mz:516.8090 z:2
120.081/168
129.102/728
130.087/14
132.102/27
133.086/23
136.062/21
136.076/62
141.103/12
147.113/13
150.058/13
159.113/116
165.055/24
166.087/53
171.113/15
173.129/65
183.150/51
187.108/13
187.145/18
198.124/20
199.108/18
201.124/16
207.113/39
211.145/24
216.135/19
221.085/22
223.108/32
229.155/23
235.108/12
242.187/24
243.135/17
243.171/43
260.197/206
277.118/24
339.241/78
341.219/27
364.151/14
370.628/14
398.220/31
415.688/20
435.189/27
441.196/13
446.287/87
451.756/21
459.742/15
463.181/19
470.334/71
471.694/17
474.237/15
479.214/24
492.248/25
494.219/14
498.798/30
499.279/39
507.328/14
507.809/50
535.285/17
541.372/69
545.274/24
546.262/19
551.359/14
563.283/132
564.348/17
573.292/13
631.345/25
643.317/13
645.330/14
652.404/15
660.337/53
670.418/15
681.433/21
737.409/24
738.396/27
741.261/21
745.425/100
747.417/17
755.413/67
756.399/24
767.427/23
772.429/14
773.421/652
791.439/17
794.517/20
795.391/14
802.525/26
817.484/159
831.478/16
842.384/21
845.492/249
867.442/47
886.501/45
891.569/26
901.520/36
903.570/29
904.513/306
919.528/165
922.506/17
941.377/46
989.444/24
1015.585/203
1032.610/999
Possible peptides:
  KSFEAPIKL, probability 99%
Molecular formula: C49H81N11O13
Calculated mass: 1031.6015 Da
Precursor mass error: +1.9 ppm
Bonds covered: 8 of 8
Protein match: Signal peptide peptidase (HM13, Q8TCT9)
Residues: 234-242
Species: Homo sapiens
Ion assignments:
mz,ion
120.081,F immonium
132.102,y1
198.124,b2-H2O
199.108,b2-NH3
216.135,b2
242.187,y2-H2O
243.171,y2-NH3
260.197,y2
339.241,internal PIK
364.151,internal SFE
435.189,internal SFEA
470.334,y4
474.237,b4-H2O
492.248,b4
507.809,prec-H2O++
535.285,a5
541.372,y5
545.274,b5-H2O
546.262,b5-NH3
563.283,b5
643.317,b6-NH3
652.404,y6-H2O
660.337,b6
670.418,y6
745.425,a7
755.413,b7-H2O
756.399,b7-NH3
773.421,b7
817.484,y7
886.501,y8-H2O
901.520,b8
904.513,y8
1032.610,prec

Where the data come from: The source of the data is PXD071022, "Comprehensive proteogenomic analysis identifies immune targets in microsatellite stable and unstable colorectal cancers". The material is from Homo sapiens. The sample: material: primary tumor tissue (colon); clinical group: colorectal adenocarcinoma; extract: HLA class I peptides (W6/32 immunoprecipitation). Digestion protocol: none (no protease). These spectra were measured on Orbitrap Ascend.